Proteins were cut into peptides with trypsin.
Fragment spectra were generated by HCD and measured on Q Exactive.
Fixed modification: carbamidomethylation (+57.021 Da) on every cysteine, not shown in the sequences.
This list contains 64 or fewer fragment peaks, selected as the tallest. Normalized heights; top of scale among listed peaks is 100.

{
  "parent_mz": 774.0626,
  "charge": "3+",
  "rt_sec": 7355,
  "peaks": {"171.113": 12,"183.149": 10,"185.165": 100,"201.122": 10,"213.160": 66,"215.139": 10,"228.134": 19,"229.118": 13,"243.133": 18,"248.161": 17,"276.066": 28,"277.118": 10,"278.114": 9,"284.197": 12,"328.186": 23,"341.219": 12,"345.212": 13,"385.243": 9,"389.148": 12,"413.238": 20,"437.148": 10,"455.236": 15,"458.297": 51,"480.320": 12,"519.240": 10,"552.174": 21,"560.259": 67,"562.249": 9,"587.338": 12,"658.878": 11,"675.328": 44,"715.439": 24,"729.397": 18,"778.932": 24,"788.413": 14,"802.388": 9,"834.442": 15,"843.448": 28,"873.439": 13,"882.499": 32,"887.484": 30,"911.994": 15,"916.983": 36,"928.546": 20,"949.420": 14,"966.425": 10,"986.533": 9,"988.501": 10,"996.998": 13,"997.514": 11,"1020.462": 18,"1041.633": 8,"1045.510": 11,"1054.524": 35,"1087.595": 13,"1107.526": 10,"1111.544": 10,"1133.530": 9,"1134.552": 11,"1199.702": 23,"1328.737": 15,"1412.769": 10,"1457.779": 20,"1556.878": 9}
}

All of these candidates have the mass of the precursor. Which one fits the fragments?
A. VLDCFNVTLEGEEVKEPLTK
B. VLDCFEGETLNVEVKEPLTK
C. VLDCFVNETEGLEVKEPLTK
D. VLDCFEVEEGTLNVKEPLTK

The peptide is VLDCFEVEEGTLNVKEPLTK (D).

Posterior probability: 99%
Labelled peaks: 248.16 y2 +TK, 458.30 y4 +PL, 587.34 y5 +E, 715.44 y6 +K, 928.55 y8 +NV, 1041.63 y9 +L, 1199.70 y11 +GT, 1328.74 y12 +E, 1457.78 y13 +E, 729.40 y13²⁺, 1556.88 y14 +V, 778.93 y14²⁺, 843.45 y15²⁺ +E, 916.98 y16²⁺ +F, 997.00 y17²⁺ +C, 1054.52 y18²⁺ +D, 213.16 b2 +VL, 328.19 b3 +D, 834.44 y15-H2O²⁺, 988.50 y17-NH3²⁺, 1045.51 y18-H2O²⁺, 185.17 a2, 201.12 int. LD-CO, 215.14 int. TL, 228.13 int. LN, 229.12 int. LD, 276.07 int. DC, 277.12 int. FE, 389.15 int. LDC, 437.15 int. CFE, 552.17 int. DCFE
Apparently also in the isolation window: VIITAPAKNPDITVVLGVNEEK [z=3] - 519.24 y4, 675.33 y6, 788.41 y7, 887.48 y8, 1087.60 y10, 1412.77 y13